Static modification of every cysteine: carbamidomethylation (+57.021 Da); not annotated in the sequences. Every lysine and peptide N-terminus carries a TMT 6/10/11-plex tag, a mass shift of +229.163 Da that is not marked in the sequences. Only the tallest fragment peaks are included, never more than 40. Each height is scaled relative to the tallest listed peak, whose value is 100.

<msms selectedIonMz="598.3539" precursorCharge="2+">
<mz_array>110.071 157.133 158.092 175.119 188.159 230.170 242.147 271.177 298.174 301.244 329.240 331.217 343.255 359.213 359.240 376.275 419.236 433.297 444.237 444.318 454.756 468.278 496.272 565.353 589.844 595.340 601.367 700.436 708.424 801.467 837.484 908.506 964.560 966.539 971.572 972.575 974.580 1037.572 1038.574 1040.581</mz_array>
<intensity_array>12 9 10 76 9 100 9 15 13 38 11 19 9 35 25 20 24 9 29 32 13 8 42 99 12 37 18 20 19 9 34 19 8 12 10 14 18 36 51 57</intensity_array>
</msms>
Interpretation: EHVIEALR, 0.99
Formula: C50[13C]4H91N14[15N]O15; Mass error: +0.7 ppm; Matched intensity: 48%
Marked peaks: 110.071 immonium H, 158.092 y(1)-NH3, 175.119 y(1), 230.170 whole tag, 271.177 y(2)-NH3, 331.217 a(1), 359.213 b(1), 359.240 y(3), 419.236 b(5)(2+), 454.756 b(6)(2+), 468.278 a(2), 496.272 b(2), 589.844 precursor-NH3(2+), 595.340 b(3), 601.367 y(5), 700.436 y(6), 708.424 b(4), 908.506 b(6)

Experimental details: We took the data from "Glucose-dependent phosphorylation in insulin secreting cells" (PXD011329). The sample derives from Rattus norvegicus. Sample conditions: strain: INS-1E; material: cell lysate; medium: Krebs-Ringer bicarbonate HEPES buffer; multiplexed conditions: high glucose 16.7 mM and low glucose 2.5 mM at 5, 30 and 60 min. The peptides come from proteins digested with trypsin. Which instrument? LTQ Orbitrap Elite.